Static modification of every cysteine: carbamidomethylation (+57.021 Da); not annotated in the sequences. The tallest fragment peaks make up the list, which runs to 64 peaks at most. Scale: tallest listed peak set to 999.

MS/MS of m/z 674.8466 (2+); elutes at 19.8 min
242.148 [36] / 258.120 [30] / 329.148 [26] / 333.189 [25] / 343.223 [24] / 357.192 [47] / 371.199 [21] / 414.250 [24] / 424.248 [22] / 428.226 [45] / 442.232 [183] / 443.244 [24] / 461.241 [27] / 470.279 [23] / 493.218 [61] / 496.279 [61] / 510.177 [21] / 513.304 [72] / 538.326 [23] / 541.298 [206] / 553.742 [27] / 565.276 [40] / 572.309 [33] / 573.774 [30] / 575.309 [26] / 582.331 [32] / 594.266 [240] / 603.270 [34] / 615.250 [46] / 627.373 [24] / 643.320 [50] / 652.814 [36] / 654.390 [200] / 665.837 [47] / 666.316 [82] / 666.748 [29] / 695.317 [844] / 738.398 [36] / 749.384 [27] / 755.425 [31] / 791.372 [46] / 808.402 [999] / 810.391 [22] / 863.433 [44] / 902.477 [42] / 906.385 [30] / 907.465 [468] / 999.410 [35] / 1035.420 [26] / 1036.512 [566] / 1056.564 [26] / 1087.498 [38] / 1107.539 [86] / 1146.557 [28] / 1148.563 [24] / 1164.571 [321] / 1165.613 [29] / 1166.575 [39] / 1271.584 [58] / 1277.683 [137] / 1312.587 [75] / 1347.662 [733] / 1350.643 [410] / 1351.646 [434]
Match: ALGAEVITTCSAR
ID confidence: almost certain
Alternatives: -
Calculated monoisotopic mass: 1347.6816 Da | Share of listed intensity explained: 59% | Backbone bonds with an ion: 9 of 12 | Neutral mass: 1347.679 Da
Peak identities: b3 at 242.148; y3 at 333.189; b5 at 442.232; y4 at 493.218; a6 at 513.304; b6 at 541.298; y11-H2O 2+ at 573.774; y5 at 594.266; b7 at 654.390; precursor-H2O 2+ at 665.837; y6 at 695.317; b8 at 755.425; y7-NH3 at 791.372; y7 at 808.402; y8 at 907.465; y9 at 1036.512; y10 at 1107.539; y11-H2O at 1146.557; y11 at 1164.571

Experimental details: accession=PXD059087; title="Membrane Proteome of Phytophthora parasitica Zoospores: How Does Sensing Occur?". Material from Phytophthora nicotianae was analysed. Enzymatic digestion was performed using trypsin. Instrument: timsTOF Pro.